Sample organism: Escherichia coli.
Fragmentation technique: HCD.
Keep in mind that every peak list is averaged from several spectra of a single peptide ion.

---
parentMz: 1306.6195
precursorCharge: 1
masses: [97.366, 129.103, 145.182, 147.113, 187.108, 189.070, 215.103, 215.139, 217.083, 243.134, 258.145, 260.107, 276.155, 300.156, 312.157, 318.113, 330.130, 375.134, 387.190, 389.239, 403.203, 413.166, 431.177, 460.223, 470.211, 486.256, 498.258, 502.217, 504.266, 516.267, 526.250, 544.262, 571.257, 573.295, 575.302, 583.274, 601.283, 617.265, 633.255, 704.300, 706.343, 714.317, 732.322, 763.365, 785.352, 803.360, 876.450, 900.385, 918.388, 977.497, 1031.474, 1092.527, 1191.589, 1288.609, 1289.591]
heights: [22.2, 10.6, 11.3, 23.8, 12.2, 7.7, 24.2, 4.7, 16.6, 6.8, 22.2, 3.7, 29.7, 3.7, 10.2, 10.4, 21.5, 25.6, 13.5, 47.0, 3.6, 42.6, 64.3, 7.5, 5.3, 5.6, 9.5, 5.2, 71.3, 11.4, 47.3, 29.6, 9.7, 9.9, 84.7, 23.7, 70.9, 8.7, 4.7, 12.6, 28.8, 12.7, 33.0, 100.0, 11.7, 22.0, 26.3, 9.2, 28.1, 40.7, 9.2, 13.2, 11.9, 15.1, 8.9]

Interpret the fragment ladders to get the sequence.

Precursor neutral mass is 1305.612 Da (m/z 1306.6195, charge state 1+).

With water plus a proton (19.018) as the starting point, the y ladder from the C-terminus reads:
y1 147.113: +128.095 = K
y2 276.155: +129.042 = E
y3 389.239: +113.084 = L/I
y4 504.266: +115.027 = D
y5 575.302: +71.036 = A
y6 706.343: +131.041 = M
y7 763.365: +57.022 = G
y8 876.450: +113.085 = L/I
y9 977.497: +101.047 = T
y10 1092.527: +115.030 = D
y11 1191.589: +99.062 = V
Step from the last y ion to MH+: 115.03 = D

In the b series, reading runs from the N-terminus and begins at a proton (1.007):
b2 215.103: +214.096 = a gap that may be D + V (this step gives no order)
b3 330.130: +115.027 = D
b4 431.177: +101.047 = T
b5 544.262: +113.085 = L/I
b6 601.283: +57.021 = G
b7 732.322: +131.039 = M
b8 803.360: +71.038 = A
b9 918.388: +115.028 = D
b10 1031.474: +113.086 = L/I
Difference between MH+ less water and the last b ion: 257.13 = a gap that may be A + W, or E + K, or R + T (this step gives no order)

Result: DVDTLGMADIEK, 1305.612 Da (calculated). These steps cannot tell L from I.

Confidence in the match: 0.99
Fragment annotation:
* 147.113 = y1
* 276.155 = y2
* 389.239 = y3
* 504.266 = y4
* 575.302 = y5
* 706.343 = y6
* 763.365 = y7
* 876.450 = y8
* 977.497 = y9
* 1092.527 = y10
* 1191.589 = y11
* 215.103 = b2
* 330.130 = b3
* 431.177 = b4
* 544.262 = b5
* 601.283 = b6
* 732.322 = b7
* 803.360 = b8
* 918.388 = b9
* 1031.474 = b10
* 129.103 = y1-H2O
* 258.145 = y2-H2O
* 486.256 = y4-H2O
* 583.274 = b6-H2O
* 714.317 = b7-H2O
* 785.352 = b8-H2O
* 187.108 = a2
* 516.267 = a5
* 573.295 = a6
* 1288.609 = parent-H2O
* 1289.591 = parent-NH3
* 189.070 = internal-GM
* 215.139 = internal-TL
* 217.083 = internal-DT
* 243.134 = internal-IE
* 260.107 = internal-GMA
* 300.156 = internal-ADI
* 318.113 = internal-MAD
* 375.134 = internal-GMAD
* 387.190 = internal-DTLG
* 403.203 = internal-TLGM